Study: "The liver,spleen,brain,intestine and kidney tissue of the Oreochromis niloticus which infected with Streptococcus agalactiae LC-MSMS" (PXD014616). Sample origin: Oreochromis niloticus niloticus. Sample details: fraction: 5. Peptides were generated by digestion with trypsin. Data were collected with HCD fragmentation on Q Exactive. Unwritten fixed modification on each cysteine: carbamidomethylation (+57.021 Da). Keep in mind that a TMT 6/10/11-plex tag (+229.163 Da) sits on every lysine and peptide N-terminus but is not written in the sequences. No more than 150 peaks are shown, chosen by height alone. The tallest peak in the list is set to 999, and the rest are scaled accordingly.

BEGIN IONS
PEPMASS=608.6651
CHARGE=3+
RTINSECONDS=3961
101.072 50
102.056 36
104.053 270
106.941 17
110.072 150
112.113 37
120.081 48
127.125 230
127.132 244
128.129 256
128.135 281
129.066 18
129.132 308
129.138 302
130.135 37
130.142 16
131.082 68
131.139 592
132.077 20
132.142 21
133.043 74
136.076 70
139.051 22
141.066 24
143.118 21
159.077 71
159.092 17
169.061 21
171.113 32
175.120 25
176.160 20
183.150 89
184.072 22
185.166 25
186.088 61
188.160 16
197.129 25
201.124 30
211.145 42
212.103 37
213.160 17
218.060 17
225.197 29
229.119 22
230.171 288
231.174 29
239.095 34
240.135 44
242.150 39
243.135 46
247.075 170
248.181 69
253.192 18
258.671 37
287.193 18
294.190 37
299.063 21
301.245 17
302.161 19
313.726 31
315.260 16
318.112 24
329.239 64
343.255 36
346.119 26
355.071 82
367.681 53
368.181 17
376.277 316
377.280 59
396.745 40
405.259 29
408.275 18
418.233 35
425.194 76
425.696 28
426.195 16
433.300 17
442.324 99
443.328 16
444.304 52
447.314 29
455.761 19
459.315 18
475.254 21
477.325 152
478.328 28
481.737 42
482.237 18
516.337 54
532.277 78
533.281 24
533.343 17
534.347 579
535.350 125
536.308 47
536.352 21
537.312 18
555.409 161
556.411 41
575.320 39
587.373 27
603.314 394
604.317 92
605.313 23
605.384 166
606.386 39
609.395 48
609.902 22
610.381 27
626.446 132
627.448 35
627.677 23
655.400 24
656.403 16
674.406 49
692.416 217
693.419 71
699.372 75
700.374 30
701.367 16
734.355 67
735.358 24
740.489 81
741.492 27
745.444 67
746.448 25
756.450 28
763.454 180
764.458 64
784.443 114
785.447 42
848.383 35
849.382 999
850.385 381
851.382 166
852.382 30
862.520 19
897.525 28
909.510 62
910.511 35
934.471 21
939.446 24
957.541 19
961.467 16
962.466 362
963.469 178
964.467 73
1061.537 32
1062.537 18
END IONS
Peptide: GMGGAMDLVASAGTK
How sure: 99%
Also possible: none
Modified residues: only the fixed ones
Molecular formula: C71[13C]8H136N18[15N]2O24S2
Precursor mass error: +2.6 ppm
Backbone bonds with an ion: 14 of 14
Protein's organism: Oreochromis niloticus
Fragment annotation: int. GA-28 = 101.072, immonium M = 104.053, reporter = 127.125, reporter = 127.132, reporter = 128.129, reporter = 128.135, int. GA = 129.066, reporter = 129.132, reporter = 129.138, reporter = 130.135, reporter = 130.142, int. AS-28 = 131.082, reporter = 131.139, reporter M+1 = 132.142, int. AS-18 = 141.066, int. VA-28 = 143.118, int. AS = 159.077, int. VA = 171.113, int. LV-28 = 185.166, int. GGA = 186.088, int. DL-28 = 201.124, int. LV = 213.160, int. DL = 229.119, intact tag = 230.171, intact tag M+1 = 231.174, int. MD = 247.075, y3-18^2+ = 258.671, b1 = 287.193, y4-18^2+ = 294.190, int. AMD = 318.112, y1 = 376.277, y1 M+1 = 377.280, b2 = 418.233, y2-18 = 459.315, b3 = 475.254, y2 = 477.325, y2 M+1 = 478.328, y3-18 = 516.337, b4 = 532.277, b4 M+1 = 533.281, y3 = 534.347, y3 M+1 = 535.350, y3 M+2 = 536.352, a5 = 575.320, y4-18 = 587.373, b5 = 603.314, b5 M+1 = 604.317, y4 = 605.384, y4 M+1 = 606.386, y5-18 = 674.406, y5 = 692.416, y5 M+1 = 693.419, b6 = 734.355, b6 M+1 = 735.358, y6-18 = 745.444, y6-18 M+1 = 746.448, y6 = 763.454, y6 M+1 = 764.458, b7 = 849.382, b7 M+1 = 850.385, b7 M+2 = 851.382, b7 M+3 = 852.382, y7 = 862.520, a8 = 934.471, b8 = 962.466, b8 M+1 = 963.469, b8 M+2 = 964.467, b9 = 1061.537, b9 M+1 = 1062.537